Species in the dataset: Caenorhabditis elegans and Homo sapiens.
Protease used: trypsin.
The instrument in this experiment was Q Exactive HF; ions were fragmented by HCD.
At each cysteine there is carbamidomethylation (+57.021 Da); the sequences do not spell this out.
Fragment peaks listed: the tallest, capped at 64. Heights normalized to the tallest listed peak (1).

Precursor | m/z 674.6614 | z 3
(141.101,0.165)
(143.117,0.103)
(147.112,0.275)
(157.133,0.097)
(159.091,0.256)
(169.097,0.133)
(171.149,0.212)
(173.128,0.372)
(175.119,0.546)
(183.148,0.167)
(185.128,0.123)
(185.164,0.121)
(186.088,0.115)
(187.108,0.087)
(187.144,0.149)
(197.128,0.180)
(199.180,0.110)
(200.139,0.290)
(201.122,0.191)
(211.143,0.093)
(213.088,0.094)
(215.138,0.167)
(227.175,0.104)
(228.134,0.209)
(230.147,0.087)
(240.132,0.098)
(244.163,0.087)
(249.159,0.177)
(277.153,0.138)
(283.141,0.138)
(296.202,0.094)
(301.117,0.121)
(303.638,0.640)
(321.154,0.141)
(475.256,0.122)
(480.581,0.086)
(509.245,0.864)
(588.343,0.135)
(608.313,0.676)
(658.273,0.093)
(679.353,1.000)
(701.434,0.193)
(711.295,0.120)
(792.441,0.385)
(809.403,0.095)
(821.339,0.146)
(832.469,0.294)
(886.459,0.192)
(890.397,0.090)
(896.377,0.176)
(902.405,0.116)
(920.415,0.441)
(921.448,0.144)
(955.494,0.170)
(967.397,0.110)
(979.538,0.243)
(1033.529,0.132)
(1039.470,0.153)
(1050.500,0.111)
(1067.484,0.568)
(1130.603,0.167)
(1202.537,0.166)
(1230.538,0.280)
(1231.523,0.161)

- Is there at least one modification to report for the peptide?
  Nope.

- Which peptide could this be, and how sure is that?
  #1 EEQRDYVFYLAVGNYR [0.99]

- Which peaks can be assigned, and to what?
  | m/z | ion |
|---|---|
| 157.133 | internal LA-CO |
| 175.119 | y_1 |
| 185.128 | internal LA |
| 228.134 | internal AVG |
| 249.159 | internal YL-CO |
| 277.153 | internal YL |
| 321.154 | y_2-NH3 |
| 509.245 | y_4 |
| 608.313 | y_5 |
| 658.273 | b_5 |
| 679.353 | y_6 |
| 792.441 | y_7 |
| 809.403 | y_13-H2O^2 |
| 821.339 | b_6 |
| 902.405 | b_7-H2O |
| 920.415 | b_7 |
| 955.494 | y_8 |
| 1067.484 | b_8 |
| 1202.537 | a_9 |
| 1230.538 | b_9 |

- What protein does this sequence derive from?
  Mitochondrial fission 1 protein (FIS1, Q9Y3D6, Homo sapiens), residues 68 to 83.

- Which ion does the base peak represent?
  m/z 679.353: y_6, the last 6 residues (AVGNYR), charge 1+.

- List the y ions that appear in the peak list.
  y1, y4, y5, y6, y7 and y8.